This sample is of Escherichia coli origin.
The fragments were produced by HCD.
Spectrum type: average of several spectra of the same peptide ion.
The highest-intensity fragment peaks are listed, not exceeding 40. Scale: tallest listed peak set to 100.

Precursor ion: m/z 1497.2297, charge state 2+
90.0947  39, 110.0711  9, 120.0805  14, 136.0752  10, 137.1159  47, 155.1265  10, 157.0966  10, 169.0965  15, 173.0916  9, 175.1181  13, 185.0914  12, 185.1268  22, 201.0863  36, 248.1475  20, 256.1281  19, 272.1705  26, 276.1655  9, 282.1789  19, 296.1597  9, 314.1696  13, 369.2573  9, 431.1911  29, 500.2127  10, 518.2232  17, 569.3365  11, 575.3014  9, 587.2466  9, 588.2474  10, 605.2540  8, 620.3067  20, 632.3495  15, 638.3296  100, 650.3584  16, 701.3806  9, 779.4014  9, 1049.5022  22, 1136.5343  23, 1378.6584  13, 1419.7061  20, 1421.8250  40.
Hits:
1) EALEK(cam)AEEAGVDLVEISPNAE(cam)PPVC(cam)R(cam)	very weak
2) EALE(cam)K(cam)AEEAGVDLVEISPNAEPPVC(cam)R(cam)	very weak
3) EALE(cam)KAEEAGVDLVEISPNAE(cam)PPVC(cam)R(cam)	very weak
The peaks do not settle the modification site.
Peaks accounted for, taking the likeliest candidate: a2 173.0916, b2 201.0863, b3-H2O 296.1597, b3 314.1696, y9-NH3 1136.5343